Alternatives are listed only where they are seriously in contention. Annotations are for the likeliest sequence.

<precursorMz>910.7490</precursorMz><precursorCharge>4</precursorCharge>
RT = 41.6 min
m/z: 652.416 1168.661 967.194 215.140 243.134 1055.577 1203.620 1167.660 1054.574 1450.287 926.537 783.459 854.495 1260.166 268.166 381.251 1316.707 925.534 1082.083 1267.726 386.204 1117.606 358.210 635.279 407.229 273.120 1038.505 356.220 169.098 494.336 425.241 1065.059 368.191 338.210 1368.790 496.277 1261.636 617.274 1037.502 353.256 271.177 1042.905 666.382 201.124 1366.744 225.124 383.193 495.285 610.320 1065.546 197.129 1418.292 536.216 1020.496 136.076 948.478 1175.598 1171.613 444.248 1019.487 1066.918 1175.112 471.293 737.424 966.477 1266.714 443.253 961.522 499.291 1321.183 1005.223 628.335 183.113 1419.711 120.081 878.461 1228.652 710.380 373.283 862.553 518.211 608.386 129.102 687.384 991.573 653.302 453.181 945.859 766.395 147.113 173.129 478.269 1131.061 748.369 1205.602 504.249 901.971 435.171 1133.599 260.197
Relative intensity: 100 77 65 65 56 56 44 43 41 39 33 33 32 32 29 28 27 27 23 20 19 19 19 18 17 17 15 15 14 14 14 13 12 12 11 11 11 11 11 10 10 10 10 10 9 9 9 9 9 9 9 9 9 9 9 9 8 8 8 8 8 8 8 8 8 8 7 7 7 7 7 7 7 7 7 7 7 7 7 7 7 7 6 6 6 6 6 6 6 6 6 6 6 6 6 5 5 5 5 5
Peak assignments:
147.113: y1
260.197: y2
373.283: y3
862.553: y8
1082.083: y20²⁺
1117.606: y21²⁺
1175.112: y22²⁺
1203.620: y23²⁺
1260.166: y24²⁺
1316.707: y25²⁺
1450.287: y28²⁺
967.194: y28³⁺
1042.905: y31³⁺
243.134: b2
356.220: b3
443.253: b4
628.335: b7
129.102: y1-H2O
1418.292: y28-CH4SO²⁺
225.124: b2-H2O
338.210: b3-H2O
425.241: b4-H2O
496.277: b5-H2O
610.320: b7-H2O
215.140: a2
268.166: int GIP
273.120: int SAGG
381.251: int IPAV
494.336: int PAVII
136.076: imm. Y
Putative peptide: EILSAGGIPAVIIGDAPGIKDKDAM(ox)AEEGLGYVLIK
Estimated confidence: very strong
Could also be: none found
Molecular formula: C163H271N39O52S | Precursor mass error: +5.2 ppm | Explained intensity: 38% | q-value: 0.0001 | Species: Methanococcus maripaludis | Measured neutral mass: 3638.967 Da | Order taken from the database: E1-I2, P9-V11, P17-E28, G29-V33

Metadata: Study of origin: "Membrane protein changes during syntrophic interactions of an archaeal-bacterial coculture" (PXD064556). The study's record names Nitratidesulfovibrio vulgaris str. Hildenborough and Methanococcus maripaludis S2. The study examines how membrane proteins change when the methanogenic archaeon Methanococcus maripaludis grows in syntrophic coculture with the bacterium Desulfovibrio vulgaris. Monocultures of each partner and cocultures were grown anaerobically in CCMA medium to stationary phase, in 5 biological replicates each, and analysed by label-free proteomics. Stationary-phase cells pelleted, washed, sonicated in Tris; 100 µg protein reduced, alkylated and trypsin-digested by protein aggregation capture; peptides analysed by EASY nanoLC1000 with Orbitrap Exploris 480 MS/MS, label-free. Recorded for this sample: treatment: monoculture; material: whole cells; medium: CCMA medium, anaerobic, 37 °C; time: stationary phase. Digest: trypsin. The instrument was Orbitrap Exploris 480, and the fragmentation method was HCD.